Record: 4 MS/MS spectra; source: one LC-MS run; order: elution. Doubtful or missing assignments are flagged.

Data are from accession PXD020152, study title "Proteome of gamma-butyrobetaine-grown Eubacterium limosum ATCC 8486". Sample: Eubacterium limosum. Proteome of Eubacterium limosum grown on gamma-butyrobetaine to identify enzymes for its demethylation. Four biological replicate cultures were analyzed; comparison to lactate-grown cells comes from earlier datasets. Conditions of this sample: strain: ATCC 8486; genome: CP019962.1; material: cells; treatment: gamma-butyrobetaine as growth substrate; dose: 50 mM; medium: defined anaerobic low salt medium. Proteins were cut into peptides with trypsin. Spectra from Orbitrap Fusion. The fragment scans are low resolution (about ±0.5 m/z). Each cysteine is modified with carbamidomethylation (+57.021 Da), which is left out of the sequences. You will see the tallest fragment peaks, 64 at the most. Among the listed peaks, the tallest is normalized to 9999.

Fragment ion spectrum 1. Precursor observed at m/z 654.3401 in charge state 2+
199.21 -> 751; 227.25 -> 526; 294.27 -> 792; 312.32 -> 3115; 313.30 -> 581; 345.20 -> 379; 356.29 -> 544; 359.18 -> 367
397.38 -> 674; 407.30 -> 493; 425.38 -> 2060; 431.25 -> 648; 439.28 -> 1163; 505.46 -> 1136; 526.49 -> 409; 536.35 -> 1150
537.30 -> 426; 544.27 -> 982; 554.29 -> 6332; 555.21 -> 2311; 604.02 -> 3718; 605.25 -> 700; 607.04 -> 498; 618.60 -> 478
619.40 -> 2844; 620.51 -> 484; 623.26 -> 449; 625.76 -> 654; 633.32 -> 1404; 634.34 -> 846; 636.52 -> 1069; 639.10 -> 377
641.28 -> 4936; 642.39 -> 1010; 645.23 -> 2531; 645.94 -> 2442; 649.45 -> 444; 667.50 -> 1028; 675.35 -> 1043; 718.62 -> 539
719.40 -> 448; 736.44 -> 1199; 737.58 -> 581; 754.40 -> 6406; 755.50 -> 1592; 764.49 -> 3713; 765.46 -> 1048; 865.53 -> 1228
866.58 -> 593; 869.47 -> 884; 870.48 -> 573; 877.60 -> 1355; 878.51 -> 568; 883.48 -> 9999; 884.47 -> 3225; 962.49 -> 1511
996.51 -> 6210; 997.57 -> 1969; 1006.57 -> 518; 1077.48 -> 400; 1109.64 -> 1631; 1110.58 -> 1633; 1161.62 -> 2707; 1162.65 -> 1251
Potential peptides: unassigned
Observed mass: 1306.666 Da

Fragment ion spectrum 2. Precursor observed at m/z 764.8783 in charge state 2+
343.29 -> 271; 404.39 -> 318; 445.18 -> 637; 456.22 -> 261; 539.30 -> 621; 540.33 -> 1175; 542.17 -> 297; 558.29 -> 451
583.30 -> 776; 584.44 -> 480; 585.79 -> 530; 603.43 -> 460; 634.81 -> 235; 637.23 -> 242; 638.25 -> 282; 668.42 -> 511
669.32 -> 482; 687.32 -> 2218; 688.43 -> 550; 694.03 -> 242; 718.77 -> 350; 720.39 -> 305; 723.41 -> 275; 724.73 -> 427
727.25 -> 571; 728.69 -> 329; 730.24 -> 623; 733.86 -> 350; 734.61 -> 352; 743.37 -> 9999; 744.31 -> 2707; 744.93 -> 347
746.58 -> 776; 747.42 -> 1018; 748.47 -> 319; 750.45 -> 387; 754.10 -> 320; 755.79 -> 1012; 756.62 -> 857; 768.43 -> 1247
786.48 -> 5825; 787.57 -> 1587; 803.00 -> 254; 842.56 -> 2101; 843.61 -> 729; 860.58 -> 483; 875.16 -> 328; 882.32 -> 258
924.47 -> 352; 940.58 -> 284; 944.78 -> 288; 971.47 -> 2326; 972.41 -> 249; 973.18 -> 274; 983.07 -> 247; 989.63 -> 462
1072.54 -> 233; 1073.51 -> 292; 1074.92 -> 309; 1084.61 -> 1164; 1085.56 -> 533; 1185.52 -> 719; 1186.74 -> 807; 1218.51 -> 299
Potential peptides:
1. N(deam)DLTLEVPEINDR | highly likely
Elemental formula: C64H105N17O26
Explained intensity: 65%
Bonds covered: 5 of 12
Observed mass: 1527.742 Da
Fragment matches:
343.29 -> 271 unassigned; 404.39 -> 318 unassigned; 445.18 -> 637 b4; 456.22 -> 261 unassigned; 539.30 -> 621 unassigned; 540.33 -> 1175 b5-H2O; 542.17 -> 297 unassigned; 558.29 -> 451 b5
583.30 -> 776 unassigned; 584.44 -> 480 unassigned; 585.79 -> 530 unassigned; 603.43 -> 460 unassigned; 634.81 -> 235 unassigned; 637.23 -> 242 unassigned; 638.25 -> 282 unassigned; 668.42 -> 511 unassigned
669.32 -> 482 unassigned; 687.32 -> 2218 b6; 688.43 -> 550 b6 isotope; 694.03 -> 242 unassigned; 718.77 -> 350 unassigned; 720.39 -> 305 unassigned; 723.41 -> 275 unassigned; 724.73 -> 427 unassigned
727.25 -> 571 unassigned; 728.69 -> 329 unassigned; 730.24 -> 623 unassigned; 733.86 -> 350 unassigned; 734.61 -> 352 unassigned; 743.37 -> 9999 y6; 744.31 -> 2707 y6 isotope; 744.93 -> 347 unassigned
746.58 -> 776 unassigned; 747.42 -> 1018 unassigned; 748.47 -> 319 unassigned; 750.45 -> 387 unassigned; 754.10 -> 320 unassigned; 755.79 -> 1012 prec-H2O++; 756.62 -> 857 unassigned; 768.43 -> 1247 b7-H2O
786.48 -> 5825 b7; 787.57 -> 1587 b7 isotope; 803.00 -> 254 unassigned; 842.56 -> 2101 y7; 843.61 -> 729 y7 isotope; 860.58 -> 483 unassigned; 875.16 -> 328 unassigned; 882.32 -> 258 unassigned
924.47 -> 352 unassigned; 940.58 -> 284 unassigned; 944.78 -> 288 unassigned; 971.47 -> 2326 y8; 972.41 -> 249 y8 isotope; 973.18 -> 274 unassigned; 983.07 -> 247 unassigned; 989.63 -> 462 unassigned
1072.54 -> 233 unassigned; 1073.51 -> 292 unassigned; 1074.92 -> 309 unassigned; 1084.61 -> 1164 y9; 1085.56 -> 533 y9 isotope; 1185.52 -> 719 y10; 1186.74 -> 807 unassigned; 1218.51 -> 299 unassigned

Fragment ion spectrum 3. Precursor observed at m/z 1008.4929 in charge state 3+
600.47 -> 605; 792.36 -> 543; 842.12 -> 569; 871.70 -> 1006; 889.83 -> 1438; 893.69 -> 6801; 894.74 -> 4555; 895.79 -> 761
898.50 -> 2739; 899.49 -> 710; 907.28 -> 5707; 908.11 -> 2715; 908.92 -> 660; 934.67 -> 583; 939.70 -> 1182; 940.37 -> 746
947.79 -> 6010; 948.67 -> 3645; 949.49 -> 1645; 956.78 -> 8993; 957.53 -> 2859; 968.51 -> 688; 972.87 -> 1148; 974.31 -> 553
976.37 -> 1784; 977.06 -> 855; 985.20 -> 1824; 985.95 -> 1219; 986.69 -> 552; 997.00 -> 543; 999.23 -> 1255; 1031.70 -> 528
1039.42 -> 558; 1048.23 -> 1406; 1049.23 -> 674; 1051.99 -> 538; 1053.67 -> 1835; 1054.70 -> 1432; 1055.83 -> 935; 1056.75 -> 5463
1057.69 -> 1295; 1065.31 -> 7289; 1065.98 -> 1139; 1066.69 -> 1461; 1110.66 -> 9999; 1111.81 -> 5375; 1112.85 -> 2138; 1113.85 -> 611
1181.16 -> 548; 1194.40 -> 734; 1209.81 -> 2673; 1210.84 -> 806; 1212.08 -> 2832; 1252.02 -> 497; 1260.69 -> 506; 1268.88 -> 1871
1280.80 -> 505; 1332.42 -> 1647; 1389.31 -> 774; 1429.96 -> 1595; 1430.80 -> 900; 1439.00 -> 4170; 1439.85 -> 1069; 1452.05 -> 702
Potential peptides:
1. DTNTMVVHNPESN(deam)MGNAVGCPPVLQLVK as its M+1 isotope | about even
2. DTNTMVVHNPESNMGN(deam)AVGCPPVLQLVK as its M+1 isotope | about even
Observed mass: 3022.457 Da (M+1 peak)
Fragment matches (first sequence):
600.47 -> 605 y5; 792.36 -> 543 unassigned; 842.12 -> 569 unassigned; 871.70 -> 1006 unassigned; 889.83 -> 1438 unassigned; 893.69 -> 6801 y8; 894.74 -> 4555 y8 isotope; 895.79 -> 761 unassigned
898.50 -> 2739 b8; 899.49 -> 710 b8 isotope; 907.28 -> 5707 b17++; 908.11 -> 2715 unassigned; 908.92 -> 660 unassigned; 934.67 -> 583 unassigned; 939.70 -> 1182 unassigned; 940.37 -> 746 unassigned
947.79 -> 6010 unassigned; 948.67 -> 3645 unassigned; 949.49 -> 1645 unassigned; 956.78 -> 8993 unassigned; 957.53 -> 2859 unassigned; 968.51 -> 688 unassigned; 972.87 -> 1148 unassigned; 974.31 -> 553 unassigned
976.37 -> 1784 unassigned; 977.06 -> 855 unassigned; 985.20 -> 1824 unassigned; 985.95 -> 1219 unassigned; 986.69 -> 552 unassigned; 997.00 -> 543 unassigned; 999.23 -> 1255 unassigned; 1031.70 -> 528 unassigned
1039.42 -> 558 unassigned; 1048.23 -> 1406 unassigned; 1049.23 -> 674 unassigned; 1051.99 -> 538 unassigned; 1053.67 -> 1835 y9; 1054.70 -> 1432 y9 isotope; 1055.83 -> 935 unassigned; 1056.75 -> 5463 b20-H2O++
1057.69 -> 1295 unassigned; 1065.31 -> 7289 b20++; 1065.98 -> 1139 unassigned; 1066.69 -> 1461 unassigned; 1110.66 -> 9999 y10; 1111.81 -> 5375 y10 isotope; 1112.85 -> 2138 unassigned; 1113.85 -> 611 unassigned
1181.16 -> 548 y22++; 1194.40 -> 734 unassigned; 1209.81 -> 2673 y11; 1210.84 -> 806 y11 isotope; 1212.08 -> 2832 b23++; 1252.02 -> 497 unassigned; 1260.69 -> 506 unassigned; 1268.88 -> 1871 b24++
1280.80 -> 505 y12; 1332.42 -> 1647 unassigned; 1389.31 -> 774 b26++; 1429.96 -> 1595 b27-H2O++; 1430.80 -> 900 unassigned; 1439.00 -> 4170 b27++; 1439.85 -> 1069 unassigned; 1452.05 -> 702 unassigned

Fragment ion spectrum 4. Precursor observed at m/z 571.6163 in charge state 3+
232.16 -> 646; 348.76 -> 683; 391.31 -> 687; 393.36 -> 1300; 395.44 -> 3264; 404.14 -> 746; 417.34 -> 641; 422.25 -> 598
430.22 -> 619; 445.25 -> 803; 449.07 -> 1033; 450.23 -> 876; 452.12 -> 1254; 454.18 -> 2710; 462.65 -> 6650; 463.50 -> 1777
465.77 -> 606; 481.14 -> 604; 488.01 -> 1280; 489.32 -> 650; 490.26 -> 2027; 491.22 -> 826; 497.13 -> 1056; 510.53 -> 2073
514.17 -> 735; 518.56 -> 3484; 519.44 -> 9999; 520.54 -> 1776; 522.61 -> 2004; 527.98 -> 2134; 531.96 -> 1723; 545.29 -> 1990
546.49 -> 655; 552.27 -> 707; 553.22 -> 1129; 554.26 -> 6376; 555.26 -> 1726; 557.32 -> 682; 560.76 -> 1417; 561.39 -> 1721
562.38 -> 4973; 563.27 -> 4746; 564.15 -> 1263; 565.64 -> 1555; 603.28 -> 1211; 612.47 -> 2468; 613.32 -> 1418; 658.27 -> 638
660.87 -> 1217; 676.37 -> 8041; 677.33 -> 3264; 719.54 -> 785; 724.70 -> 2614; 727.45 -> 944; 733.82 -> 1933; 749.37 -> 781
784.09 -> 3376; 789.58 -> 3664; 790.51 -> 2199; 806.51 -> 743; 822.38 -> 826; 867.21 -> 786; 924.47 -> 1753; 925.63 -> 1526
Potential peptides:
1. DHSQLDN(deam)LIDAELTK | highly likely
2. DHSQ(deam)LDNLIDAELTK | less likely
The fragments leave the site open.
Elemental formula: C72H117N19O29
Explained intensity: 43%
Bonds covered: 8 of 14
Observed mass: 1711.827 Da
Fragment matches (first sequence):
232.16 -> 646 unassigned; 348.76 -> 683 b6++; 391.31 -> 687 unassigned; 393.36 -> 1300 unassigned; 395.44 -> 3264 y7++; 404.14 -> 746 unassigned; 417.34 -> 641 unassigned; 422.25 -> 598 unassigned
430.22 -> 619 unassigned; 445.25 -> 803 unassigned; 449.07 -> 1033 unassigned; 450.23 -> 876 unassigned; 452.12 -> 1254 y8++; 454.18 -> 2710 unassigned; 462.65 -> 6650 b8++; 463.50 -> 1777 unassigned
465.77 -> 606 unassigned; 481.14 -> 604 unassigned; 488.01 -> 1280 unassigned; 489.32 -> 650 unassigned; 490.26 -> 2027 y4; 491.22 -> 826 y4 isotope; 497.13 -> 1056 unassigned; 510.53 -> 2073 unassigned
514.17 -> 735 unassigned; 518.56 -> 3484 unassigned; 519.44 -> 9999 b9++; 520.54 -> 1776 unassigned; 522.61 -> 2004 unassigned; 527.98 -> 2134 unassigned; 531.96 -> 1723 unassigned; 545.29 -> 1990 unassigned
546.49 -> 655 unassigned; 552.27 -> 707 unassigned; 553.22 -> 1129 unassigned; 554.26 -> 6376 unassigned; 555.26 -> 1726 unassigned; 557.32 -> 682 unassigned; 560.76 -> 1417 unassigned; 561.39 -> 1721 y5
562.38 -> 4973 unassigned; 563.27 -> 4746 unassigned; 564.15 -> 1263 unassigned; 565.64 -> 1555 unassigned; 603.28 -> 1211 unassigned; 612.47 -> 2468 b11++; 613.32 -> 1418 unassigned; 658.27 -> 638 unassigned
660.87 -> 1217 unassigned; 676.37 -> 8041 y6; 677.33 -> 3264 y6 isotope; 719.54 -> 785 unassigned; 724.70 -> 2614 unassigned; 727.45 -> 944 unassigned; 733.82 -> 1933 b13++; 749.37 -> 781 unassigned
784.09 -> 3376 b14++; 789.58 -> 3664 y7; 790.51 -> 2199 y7 isotope; 806.51 -> 743 unassigned; 822.38 -> 826 unassigned; 867.21 -> 786 unassigned; 924.47 -> 1753 b8; 925.63 -> 1526 unassigned